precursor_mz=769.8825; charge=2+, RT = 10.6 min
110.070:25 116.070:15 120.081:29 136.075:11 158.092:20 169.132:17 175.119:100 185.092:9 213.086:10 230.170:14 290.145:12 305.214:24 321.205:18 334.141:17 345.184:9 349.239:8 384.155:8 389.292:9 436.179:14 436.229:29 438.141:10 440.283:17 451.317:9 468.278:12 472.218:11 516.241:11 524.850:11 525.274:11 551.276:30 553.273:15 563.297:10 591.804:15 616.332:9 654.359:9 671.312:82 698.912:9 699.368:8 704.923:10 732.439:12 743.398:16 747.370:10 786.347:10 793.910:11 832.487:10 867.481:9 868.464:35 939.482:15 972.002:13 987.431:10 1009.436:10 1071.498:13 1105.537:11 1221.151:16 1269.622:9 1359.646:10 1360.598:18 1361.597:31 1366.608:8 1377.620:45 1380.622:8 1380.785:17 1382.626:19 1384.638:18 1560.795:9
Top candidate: (+304.21)-YWVDAFYDR
Confidence in the match: near certain, 99%
Lower-ranked matches: none close
Error: -1.4 ppm | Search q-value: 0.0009 | Taxon: Homo sapiens
Peak assignments:
110.070 25 n/a
116.070 15 n/a
120.081 29 imm(F)
136.075 11 imm(Y)
158.092 20 y1-NH3
169.132 17 n/a
175.119 100 y1
185.092 9 n/a
213.086 10 n/a
230.170 14 n/a
290.145 12 y2
305.214 24 whole tag
321.205 18 n/a
334.141 17 int(DAF)
345.184 9 n/a
349.239 8 n/a
384.155 8 n/a
389.292 9 n/a
436.179 14 y3-NH3
436.229 29 n/a
438.141 10 n/a
440.283 17 a1
451.317 9 n/a
468.278 12 b1
472.218 11 int(WVDA)
516.241 11 n/a
524.850 11 n/a
525.274 11 n/a
551.276 30 n/a
553.273 15 n/a
563.297 10 n/a
591.804 15 n/a
616.332 9 n/a
654.359 9 b2
671.312 82 y5
698.912 9 n/a
699.368 8 n/a
704.923 10 n/a
732.439 12 n/a
743.398 16 n/a
747.370 10 n/a
786.347 10 y6
793.910 11 n/a
832.487 10 n/a
867.481 9 n/a
868.464 35 b4
939.482 15 b5
972.002 13 n/a
987.431 10 n/a
1009.436 10 n/a
1071.498 13 y8
1105.537 11 n/a
1221.151 16 n/a
1269.622 9 n/a
1359.646 10 n/a
1360.598 18 n/a
1361.597 31 n/a
1366.608 8 n/a
1377.620 45 n/a
1380.622 8 n/a
1380.785 17 n/a
1382.626 19 n/a
1384.638 18 n/a
1560.795 9 n/a

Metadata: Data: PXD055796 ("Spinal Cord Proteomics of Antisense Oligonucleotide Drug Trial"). Sampled organism(s): Homo sapiens. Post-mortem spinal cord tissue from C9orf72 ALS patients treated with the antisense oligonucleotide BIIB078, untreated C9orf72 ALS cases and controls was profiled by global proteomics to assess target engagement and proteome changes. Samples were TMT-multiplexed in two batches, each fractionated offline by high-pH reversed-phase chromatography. Conditions of this sample: run type: fraction series; material: spinal cord tissue; extract: high-pH reversed-phase peptide fraction; fraction: 86. Protease used: trypsin. The instrument was Orbitrap Astral, and the fragmentation method was HCD.